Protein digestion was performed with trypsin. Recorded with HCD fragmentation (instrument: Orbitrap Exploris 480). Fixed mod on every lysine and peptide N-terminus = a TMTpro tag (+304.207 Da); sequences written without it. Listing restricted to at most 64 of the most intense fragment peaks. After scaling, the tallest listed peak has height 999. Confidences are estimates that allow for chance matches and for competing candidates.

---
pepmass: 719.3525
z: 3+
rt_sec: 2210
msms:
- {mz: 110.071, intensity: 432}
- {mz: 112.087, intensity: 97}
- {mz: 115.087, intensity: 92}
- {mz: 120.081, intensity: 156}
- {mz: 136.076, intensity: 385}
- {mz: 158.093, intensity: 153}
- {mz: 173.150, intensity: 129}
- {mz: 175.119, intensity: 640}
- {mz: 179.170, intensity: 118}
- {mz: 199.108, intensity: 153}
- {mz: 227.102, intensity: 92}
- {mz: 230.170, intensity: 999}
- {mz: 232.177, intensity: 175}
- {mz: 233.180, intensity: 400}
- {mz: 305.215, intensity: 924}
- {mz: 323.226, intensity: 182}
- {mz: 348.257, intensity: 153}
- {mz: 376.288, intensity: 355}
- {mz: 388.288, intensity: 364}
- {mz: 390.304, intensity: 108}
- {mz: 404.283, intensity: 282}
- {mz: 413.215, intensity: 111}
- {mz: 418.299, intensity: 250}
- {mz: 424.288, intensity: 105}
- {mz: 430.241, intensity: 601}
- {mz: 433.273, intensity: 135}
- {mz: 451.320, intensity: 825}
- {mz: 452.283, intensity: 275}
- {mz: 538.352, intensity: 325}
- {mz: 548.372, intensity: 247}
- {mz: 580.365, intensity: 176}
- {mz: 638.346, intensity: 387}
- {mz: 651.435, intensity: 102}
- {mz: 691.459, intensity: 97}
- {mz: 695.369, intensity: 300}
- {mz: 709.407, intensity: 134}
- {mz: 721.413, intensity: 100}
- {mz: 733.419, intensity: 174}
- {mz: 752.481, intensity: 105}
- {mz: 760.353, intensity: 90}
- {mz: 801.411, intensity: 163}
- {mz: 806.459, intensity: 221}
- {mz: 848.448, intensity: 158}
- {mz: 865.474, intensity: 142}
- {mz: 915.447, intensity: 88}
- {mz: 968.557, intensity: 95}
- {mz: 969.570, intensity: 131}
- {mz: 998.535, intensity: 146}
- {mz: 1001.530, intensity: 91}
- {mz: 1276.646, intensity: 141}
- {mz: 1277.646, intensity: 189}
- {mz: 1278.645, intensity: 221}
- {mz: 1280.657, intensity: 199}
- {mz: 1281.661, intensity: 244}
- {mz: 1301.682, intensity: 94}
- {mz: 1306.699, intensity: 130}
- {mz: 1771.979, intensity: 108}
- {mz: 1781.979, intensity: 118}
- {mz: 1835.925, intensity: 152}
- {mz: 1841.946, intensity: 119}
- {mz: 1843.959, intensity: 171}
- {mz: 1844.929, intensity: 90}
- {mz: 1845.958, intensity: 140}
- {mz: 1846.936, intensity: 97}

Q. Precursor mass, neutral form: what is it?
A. Taking the proton mass 1.00728 off the m/z and then multiplying by 3 gives 2155.036 Da.

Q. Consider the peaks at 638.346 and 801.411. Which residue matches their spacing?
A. Between the peaks lies a gap of 163.065, matching tyrosine (Y), for which the residue mass is 163.063.

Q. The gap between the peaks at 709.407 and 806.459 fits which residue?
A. The distance between the peaks is 97.052, which fits the residue mass of proline (P), 97.053.

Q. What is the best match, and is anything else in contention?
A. FGEYNSNM[Oxidation]SPEEK 0.99

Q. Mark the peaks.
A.
| m/z | ion |
|---|---|
| 120.081 | F immonium |
| 136.076 | Y immonium |
| 305.215 | cleaved tag |
| 424.288 | a1 |
| 451.320 | y1 |
| 452.283 | b1 |
| 580.365 | y2 |
| 638.346 | b3 |
| 709.407 | y3 |
| 801.411 | b4 |
| 806.459 | y4 |
| 915.447 | b5 |